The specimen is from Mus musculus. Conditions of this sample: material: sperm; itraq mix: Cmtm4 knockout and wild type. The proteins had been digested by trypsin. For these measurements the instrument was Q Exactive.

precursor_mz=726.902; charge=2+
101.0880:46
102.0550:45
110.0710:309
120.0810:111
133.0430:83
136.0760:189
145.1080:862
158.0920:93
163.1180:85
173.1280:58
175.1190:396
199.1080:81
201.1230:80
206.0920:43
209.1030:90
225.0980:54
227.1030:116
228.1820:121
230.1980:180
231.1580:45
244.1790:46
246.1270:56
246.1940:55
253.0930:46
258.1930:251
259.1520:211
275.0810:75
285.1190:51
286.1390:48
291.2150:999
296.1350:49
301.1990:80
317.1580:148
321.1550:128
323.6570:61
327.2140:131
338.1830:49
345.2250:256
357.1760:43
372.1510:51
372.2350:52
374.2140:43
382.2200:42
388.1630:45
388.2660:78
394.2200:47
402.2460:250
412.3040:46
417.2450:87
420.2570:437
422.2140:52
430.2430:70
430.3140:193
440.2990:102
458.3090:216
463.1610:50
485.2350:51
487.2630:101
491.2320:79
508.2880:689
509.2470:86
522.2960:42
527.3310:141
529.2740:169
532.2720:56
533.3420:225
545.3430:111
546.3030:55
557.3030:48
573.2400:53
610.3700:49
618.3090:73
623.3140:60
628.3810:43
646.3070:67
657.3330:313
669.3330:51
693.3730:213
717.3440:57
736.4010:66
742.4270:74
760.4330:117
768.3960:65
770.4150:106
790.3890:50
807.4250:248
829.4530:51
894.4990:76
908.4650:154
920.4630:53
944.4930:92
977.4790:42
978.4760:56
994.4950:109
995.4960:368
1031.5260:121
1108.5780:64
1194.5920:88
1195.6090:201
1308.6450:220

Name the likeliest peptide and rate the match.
{"[+144.1021]-LSLSTNC[+57.0215]IEK[+144.1021]": 0.99}

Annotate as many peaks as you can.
{"291.2150": "y1", "145.1080": "intact tag", "420.2570": "y2", "995.4960": "y7", "345.2250": "b2", "258.1930": "b1", "402.2460": "y2-H2O", "533.3420": "y3", "458.3090": "b3", "693.3730": "y4", "1195.6090": "y9", "430.3140": "a3", "230.1980": "a1", "908.4650": "y6", "527.3310": "b4-H2O", "327.2140": "b2-H2O", "760.4330": "b6", "545.3430": "b4", "440.2990": "b3-H2O", "133.0430": "imm C(cam)", "742.4270": "b6-H2O", "1108.5780": "y8", "978.4760": "y7-NH3", "920.4630": "b7", "463.1610": "internal STNC[+57.0215]", "790.3890": "y5-NH3", "102.0550": "imm E", "388.1630": "internal NC[+57.0215]I", "628.3810": "b5-H2O", "977.4790": "y7-H2O"}

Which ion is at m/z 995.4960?
Assignment for m/z 995.4960: y7, i.e. the last 7 residues (STNCIEK), charge 1+.

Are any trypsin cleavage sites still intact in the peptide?
Zero.